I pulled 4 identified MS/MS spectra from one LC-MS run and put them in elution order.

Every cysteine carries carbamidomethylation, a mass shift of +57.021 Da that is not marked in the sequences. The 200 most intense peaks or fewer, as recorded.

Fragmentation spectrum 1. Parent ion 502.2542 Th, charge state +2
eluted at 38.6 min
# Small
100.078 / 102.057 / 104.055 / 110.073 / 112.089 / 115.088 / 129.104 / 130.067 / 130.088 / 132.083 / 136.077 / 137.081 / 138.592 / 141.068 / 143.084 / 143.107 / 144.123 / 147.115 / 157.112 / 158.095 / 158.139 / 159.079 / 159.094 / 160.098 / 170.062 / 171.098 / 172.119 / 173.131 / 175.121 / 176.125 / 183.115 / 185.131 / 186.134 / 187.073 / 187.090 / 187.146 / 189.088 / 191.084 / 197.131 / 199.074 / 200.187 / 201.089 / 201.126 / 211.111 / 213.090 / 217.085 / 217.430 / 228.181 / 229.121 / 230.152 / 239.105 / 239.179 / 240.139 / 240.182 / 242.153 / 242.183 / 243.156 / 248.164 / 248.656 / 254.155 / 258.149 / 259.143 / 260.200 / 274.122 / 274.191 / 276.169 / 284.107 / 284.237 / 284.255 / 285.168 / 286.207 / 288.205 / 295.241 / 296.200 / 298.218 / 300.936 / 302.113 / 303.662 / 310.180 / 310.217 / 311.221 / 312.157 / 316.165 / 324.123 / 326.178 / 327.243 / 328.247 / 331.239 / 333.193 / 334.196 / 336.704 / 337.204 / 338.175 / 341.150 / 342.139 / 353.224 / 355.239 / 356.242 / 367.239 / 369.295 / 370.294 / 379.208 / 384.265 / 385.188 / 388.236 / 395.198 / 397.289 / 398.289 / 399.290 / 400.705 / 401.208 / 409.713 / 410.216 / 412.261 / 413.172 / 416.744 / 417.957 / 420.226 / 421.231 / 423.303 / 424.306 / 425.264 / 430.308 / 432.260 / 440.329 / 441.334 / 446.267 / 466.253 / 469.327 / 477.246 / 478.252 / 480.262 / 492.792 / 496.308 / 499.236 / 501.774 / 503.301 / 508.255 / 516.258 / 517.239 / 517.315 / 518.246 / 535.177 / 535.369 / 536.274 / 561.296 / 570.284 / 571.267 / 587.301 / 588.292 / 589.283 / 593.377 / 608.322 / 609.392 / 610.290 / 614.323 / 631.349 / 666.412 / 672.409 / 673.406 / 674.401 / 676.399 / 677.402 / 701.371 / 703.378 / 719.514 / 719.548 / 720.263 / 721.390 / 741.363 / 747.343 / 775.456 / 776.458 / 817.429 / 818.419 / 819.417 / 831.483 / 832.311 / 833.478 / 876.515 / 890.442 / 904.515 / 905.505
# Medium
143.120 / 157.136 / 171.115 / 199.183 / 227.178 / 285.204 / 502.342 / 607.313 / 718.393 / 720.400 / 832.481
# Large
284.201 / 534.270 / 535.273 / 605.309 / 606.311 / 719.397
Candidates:
  ADWNAN[Deamidated]ALK [0.85]
Cleavages seen: 6 of 8 | Residues whose order the peaks leave open: A1-D2, N4-A5
Assignments: 159.09 Imm-W, 129.10 y1-H2O+, 147.12 y1+, 260.20 y2+, 631.35 y6+, 331.24 y3+, 130.09 y1-NH3+, 400.71 y7-NH3++, 446.27 y4+, 159.08 a2+, 817.43 y7+, 187.07 b2+, 614.32 y6-NH3+, 401.21 y7-NH3++ M+1, 160.10 Imm-W M+1

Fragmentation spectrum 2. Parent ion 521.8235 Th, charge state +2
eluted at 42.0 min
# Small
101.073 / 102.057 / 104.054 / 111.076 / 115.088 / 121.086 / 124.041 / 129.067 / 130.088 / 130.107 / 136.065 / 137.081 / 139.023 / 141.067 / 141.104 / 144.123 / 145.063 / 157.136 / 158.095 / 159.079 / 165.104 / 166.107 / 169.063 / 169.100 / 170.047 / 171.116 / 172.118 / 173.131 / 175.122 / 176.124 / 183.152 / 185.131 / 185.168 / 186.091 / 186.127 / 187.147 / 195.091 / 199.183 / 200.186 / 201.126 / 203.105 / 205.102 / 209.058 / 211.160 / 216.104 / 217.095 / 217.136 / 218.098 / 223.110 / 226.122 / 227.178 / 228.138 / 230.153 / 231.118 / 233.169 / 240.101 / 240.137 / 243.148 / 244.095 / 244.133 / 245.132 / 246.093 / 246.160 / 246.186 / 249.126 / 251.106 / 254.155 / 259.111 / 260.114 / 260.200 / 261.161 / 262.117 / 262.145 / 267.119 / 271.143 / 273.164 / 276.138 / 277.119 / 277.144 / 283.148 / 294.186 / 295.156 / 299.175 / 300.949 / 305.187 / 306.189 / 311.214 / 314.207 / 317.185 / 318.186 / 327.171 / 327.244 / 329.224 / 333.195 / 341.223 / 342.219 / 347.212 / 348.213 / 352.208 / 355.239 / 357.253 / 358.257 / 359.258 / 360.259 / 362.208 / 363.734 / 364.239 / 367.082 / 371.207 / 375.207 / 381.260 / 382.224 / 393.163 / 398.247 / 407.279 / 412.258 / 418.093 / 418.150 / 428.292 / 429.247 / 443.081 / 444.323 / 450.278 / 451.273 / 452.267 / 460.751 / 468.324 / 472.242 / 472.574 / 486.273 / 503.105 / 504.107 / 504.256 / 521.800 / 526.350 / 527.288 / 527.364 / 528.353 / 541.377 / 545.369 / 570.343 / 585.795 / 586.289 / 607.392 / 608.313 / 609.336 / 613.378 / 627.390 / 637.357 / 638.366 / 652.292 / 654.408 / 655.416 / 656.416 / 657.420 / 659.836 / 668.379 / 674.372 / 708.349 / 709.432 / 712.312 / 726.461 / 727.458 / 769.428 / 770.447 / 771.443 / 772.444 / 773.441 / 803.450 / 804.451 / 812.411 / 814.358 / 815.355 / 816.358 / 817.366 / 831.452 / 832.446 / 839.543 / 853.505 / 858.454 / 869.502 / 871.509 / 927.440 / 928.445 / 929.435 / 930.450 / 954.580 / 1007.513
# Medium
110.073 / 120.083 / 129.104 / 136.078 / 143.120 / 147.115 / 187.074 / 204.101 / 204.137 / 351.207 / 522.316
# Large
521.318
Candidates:
  TKVVINAINA [0.85]
Cleavages seen: 7 of 9 | Residues whose order the peaks leave open: T1-K2, N9-A10
Assignments: 204.10 y2+, 187.07 y2-NH3+, 726.46 b7+, 299.18 y3-H2O+, 186.09 y2-H2O+, 428.29 b4+, 655.42 b6+, 541.38 b5+, 656.42 b6+ M+1, 230.15 b2+, 727.46 b7+ M+1, 363.73 b7++, 839.54 b8+, 709.43 b7-NH3+, 329.22 b3+, 657.42 b6+ M+2, 311.21 b3-H2O+, 317.19 y3+, 205.10 y2+ M+1, 364.24 b7++ M+1

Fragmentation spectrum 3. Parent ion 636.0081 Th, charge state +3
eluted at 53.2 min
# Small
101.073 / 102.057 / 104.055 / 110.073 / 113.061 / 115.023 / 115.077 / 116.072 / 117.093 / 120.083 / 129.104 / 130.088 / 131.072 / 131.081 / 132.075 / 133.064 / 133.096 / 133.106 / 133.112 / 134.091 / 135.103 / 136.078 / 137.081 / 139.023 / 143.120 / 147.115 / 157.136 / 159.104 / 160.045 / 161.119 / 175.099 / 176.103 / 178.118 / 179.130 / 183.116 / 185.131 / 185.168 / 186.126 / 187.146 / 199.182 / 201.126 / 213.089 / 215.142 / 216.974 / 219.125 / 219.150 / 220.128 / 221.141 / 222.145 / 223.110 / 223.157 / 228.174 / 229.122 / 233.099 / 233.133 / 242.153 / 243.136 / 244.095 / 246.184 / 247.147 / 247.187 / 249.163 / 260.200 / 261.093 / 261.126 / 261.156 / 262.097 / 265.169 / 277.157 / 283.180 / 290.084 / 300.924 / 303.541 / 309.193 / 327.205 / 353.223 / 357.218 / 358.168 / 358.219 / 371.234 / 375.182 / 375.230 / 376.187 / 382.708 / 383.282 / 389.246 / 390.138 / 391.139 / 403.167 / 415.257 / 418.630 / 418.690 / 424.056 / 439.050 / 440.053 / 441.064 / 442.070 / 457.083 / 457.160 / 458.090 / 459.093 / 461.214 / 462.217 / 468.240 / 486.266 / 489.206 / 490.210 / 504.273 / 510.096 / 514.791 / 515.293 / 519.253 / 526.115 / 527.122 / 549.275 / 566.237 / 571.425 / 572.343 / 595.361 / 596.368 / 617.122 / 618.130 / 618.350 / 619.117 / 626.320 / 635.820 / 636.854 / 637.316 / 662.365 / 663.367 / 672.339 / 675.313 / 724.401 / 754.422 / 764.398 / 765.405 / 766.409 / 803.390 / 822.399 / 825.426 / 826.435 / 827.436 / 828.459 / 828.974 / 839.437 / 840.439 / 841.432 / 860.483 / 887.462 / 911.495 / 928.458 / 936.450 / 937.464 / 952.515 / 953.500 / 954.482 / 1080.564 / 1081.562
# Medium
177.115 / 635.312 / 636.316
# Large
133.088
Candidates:
  RLLPDEDIQYICELK with an M+1 precursor [0.90]
Cleavages seen: 11 of 14 | Residues whose order the peaks leave open: R1-L3, P4-D5
Assignments: 839.44 b7+, 136.08 Imm-Y, 825.43 y6+, 840.44 b7+ M+1, 147.12 y1+, 383.28 b3+, 129.10 y1-H2O+, 549.28 y4+, 662.37 y5+, 826.44 y6+ M+1, 595.36 b5+, 101.07 Imm-Q, 952.52 b8+, 130.09 y1-NH3+, 260.20 y2+, 468.24 y7-H2O++, 724.40 b6+, 371.23 y3-H2O+, 389.25 y3+, 102.06 Imm-E, 827.44 y6+ M+2, 663.37 y5+ M+1, 596.37 b5+ M+1, 137.08 Imm-Y M+1

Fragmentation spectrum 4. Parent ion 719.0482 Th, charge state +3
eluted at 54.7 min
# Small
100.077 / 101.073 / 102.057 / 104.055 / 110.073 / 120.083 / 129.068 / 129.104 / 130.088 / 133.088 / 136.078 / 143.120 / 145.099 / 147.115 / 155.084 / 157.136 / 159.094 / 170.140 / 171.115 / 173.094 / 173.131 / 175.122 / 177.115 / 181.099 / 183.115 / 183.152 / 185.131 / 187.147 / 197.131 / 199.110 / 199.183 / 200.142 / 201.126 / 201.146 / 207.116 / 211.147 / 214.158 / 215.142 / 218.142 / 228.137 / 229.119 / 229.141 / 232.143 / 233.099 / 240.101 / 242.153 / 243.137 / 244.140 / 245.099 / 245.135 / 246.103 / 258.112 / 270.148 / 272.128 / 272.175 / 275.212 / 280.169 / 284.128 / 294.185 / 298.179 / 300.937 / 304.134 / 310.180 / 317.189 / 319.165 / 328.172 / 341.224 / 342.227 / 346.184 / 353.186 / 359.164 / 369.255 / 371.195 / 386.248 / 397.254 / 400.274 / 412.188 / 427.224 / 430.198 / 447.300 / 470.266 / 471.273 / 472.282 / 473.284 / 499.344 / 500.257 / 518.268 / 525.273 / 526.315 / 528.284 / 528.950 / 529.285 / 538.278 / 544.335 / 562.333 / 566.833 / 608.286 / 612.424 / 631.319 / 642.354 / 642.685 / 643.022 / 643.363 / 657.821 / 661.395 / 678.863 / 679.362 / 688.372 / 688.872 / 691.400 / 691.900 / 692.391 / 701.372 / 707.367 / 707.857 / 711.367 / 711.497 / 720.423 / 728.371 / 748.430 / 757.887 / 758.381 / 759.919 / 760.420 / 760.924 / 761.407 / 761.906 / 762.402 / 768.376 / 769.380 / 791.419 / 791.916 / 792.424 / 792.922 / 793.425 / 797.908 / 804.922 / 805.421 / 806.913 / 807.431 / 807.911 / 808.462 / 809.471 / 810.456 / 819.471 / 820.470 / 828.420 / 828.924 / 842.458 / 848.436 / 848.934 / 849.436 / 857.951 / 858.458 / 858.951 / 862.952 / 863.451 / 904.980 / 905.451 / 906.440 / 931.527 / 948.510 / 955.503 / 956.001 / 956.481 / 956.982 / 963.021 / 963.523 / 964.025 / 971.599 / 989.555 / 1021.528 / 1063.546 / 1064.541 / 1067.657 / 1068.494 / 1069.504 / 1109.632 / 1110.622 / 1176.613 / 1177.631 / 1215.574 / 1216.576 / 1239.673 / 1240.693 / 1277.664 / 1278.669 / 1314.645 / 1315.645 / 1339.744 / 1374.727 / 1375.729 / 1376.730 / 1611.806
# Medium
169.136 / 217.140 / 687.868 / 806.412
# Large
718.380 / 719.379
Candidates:
  IMTISSFPTLDEASVDATKK with an M+1 precursor [0.99]
Cleavages seen: 15 of 19 | Residues whose order the peaks leave open: I1-M2, P8-L10, A17-T18
Assignments: 217.14 a2+, 687.87 y13++, 1374.73 y13+, 688.37 y13++ M+1, 245.14 b2+, 120.08 Imm-F, 1375.73 y13+ M+1, 848.44 y16++, 346.18 b3+, 848.93 y16++ M+1, 129.10 y1-H2O+, 761.41 y14++, 328.17 b3-H2O+, 1063.55 y10+, 955.50 y18++, 102.06 Imm-E, 748.43 y7+, 688.87 y13++ M+2, 147.12 y1+, 761.91 y14++ M+1, 1064.54 y10+ M+1, 819.47 y8+, 956.00 y18++ M+1, 948.51 y9+, 762.40 y14++ M+2, 562.33 y5+, 447.30 y4+, 218.14 a2+ M+1, 1376.73 y13+ M+2, 904.98 y17++, 427.22 internal PTLD, 849.44 y16++ M+2, 104.06 Imm-M, 661.40 y6+, 820.47 y8+ M+1, 679.36 y13-H2O++ M+1, 678.86 y13-H2O++, 130.09 y1-NH3+, 805.42 y15++ M+1, 804.92 y15++, 275.21 y2+

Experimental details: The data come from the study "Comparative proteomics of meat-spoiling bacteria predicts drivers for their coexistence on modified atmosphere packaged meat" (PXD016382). The digest was prepared with trypsin. Data were collected with HCD fragmentation on Q Exactive HF-X.